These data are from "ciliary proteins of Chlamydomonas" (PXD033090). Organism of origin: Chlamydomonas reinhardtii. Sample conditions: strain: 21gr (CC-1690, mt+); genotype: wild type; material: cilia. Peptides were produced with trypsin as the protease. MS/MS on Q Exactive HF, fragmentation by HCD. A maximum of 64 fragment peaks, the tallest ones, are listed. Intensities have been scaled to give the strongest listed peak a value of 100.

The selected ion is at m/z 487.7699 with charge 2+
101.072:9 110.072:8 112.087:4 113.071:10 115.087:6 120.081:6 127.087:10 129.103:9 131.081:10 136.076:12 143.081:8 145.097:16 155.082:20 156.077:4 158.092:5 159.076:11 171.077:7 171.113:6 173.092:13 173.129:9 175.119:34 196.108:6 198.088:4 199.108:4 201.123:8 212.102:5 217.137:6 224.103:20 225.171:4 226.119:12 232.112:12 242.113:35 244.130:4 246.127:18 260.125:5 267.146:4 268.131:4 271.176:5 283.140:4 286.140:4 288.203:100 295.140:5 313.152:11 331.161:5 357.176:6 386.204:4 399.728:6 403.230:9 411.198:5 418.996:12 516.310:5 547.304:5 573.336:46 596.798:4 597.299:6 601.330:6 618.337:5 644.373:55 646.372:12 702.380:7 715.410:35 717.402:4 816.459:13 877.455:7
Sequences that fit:
* ASTAAGIDLR | 0.99
Share of listed intensity explained: 66%; Cleavages seen: 8 of 9
Fragment assignments: 112.087 (immonium R-NH3) | 115.087 (internal AA-CO) | 131.081 (a2) | 143.081 (internal AA) | 145.097 (internal TA-CO) | 155.082 (internal TA-H2O) | 158.092 (y1-NH3) | 159.076 (b2) | 171.113 (internal GI) | 173.092 (internal TA) | 175.119 (y1) | 226.119 (internal TAA-H2O) | 242.113 (b3-H2O) | 244.130 (internal TAA) | 260.125 (b3) | 271.176 (y2-NH3) | 286.140 (internal GID) | 288.203 (y2) | 313.152 (b4-H2O) | 331.161 (b4) | 357.176 (internal AGID) | 386.204 (y3-NH3) | 399.728 (y8-H2O²⁺) | 403.230 (y3) | 516.310 (y4) | 573.336 (y5) | 644.373 (y6) | 715.410 (y7) | 816.459 (y8)